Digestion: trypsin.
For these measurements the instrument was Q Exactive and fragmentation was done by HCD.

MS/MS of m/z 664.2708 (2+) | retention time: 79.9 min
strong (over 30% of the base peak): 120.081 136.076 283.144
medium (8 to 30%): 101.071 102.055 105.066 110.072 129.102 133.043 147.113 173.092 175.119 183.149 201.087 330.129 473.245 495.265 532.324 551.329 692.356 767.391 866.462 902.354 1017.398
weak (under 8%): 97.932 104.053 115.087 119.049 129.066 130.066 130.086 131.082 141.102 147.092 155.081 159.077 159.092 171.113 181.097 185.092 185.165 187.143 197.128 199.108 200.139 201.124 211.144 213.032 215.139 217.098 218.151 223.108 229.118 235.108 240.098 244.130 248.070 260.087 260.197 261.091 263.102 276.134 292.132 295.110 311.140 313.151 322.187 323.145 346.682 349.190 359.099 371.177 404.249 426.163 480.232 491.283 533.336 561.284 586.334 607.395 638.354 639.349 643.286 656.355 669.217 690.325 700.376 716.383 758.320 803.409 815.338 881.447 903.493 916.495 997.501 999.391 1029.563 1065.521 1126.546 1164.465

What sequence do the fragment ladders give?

The uncharged mass of the precursor at m/z 664.2708 (2+) is 1326.527 Da.

Reading from the C-terminal end, the y series starts at water plus a proton (19.018):
y1 147.113: +128.095 = K
y2 218.151: +71.038 = A
y3 349.190: +131.039 = M
y4 480.232: +131.042 = M
y5 643.286: +163.054 = Y
y6 758.320: +115.034 = D
y7 815.338: +57.018 = G
y9 1017.398: +202.060 = maybe A + M, or D + S; order not shown
y10 1164.465: +147.067 = F
MH+ - last y ion: 163.07 = Y

Start at 1.007 (a proton) and follow the b series from the N-terminus:
b2 311.140: +310.133 = maybe F + Y; order not shown
b3 426.163: +115.023 = D

Given the precursor mass, the b ion at 426.163 and the y ion at 815.338 break bonds that are 87.04 apart: S

Spectrum assigned to YFDSGDYMMAK (calc. 1326.526 Da).

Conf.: confident, 99%
Marked peaks: {"y1": 147.113, "y2": 218.151, "y3": 349.190, "y4": 480.232, "y5": 643.286, "y6": 758.320, "y7": 815.338, "y9": 1017.398, "y10": 1164.465, "b2": 311.140, "b3": 426.163, "y1-H2O": 129.102, "y1-NH3": 130.086, "y2-H2O": 200.139, "y2-NH3": 201.124, "y9-H2O": 999.391, "a2": 283.144, "internal FD-CO": 235.108, "internal DSG": 260.087, "internal FD": 263.102, "internal YM": 295.110, "Imm-M": 104.053, "Imm-F": 120.081, "Imm-Y": 136.076}